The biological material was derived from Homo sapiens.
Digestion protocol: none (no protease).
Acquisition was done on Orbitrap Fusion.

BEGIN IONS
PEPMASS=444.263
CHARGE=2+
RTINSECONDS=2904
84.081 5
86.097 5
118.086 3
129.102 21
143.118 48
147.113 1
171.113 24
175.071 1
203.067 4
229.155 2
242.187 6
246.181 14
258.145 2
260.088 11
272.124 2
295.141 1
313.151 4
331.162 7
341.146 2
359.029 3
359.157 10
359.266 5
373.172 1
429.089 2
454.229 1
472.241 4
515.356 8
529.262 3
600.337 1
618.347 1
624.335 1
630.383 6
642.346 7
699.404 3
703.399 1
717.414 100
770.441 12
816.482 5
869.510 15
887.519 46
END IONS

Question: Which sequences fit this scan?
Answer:
1. AVSDGVIKV: near certain, 99%

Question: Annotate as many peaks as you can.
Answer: 118.086 is y1+ +V; 246.181 is y2+ +K; 359.266 is y3+ +I; 515.356 is y5+ +GV; 630.383 is y6+ +D; 717.414 is y7+ +S; 816.482 is y8+ +V; 171.113 is b2+ +AV; 258.145 is b3+ +S; 373.172 is b4+ +D; 529.262 is b6+ +GV; 642.346 is b7+ +I; 770.441 is b8+ +K; 229.155 is y2-NH3+; 699.404 is y7-H2O+; 624.335 is b7-H2O+; 143.118 is a2+; 887.519 is prec+; 175.071 is int(SD-CO); 203.067 is int(SD); 242.187 is int(IK); 260.088 is int(SDG); 272.124 is int(DGV); 359.157 is int(VSDG); 84.081 is imm. K-NH3; 86.097 is imm. L/I

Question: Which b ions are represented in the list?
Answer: b2, b3, b4, b6, b7 and b8.

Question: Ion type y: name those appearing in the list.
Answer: y1, y2, y3, y5, y6, y7 and y8.

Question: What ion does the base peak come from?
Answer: m/z 717.414 is due to y7+, that is, the last 7 residues (SDGVIKV), charge 1+.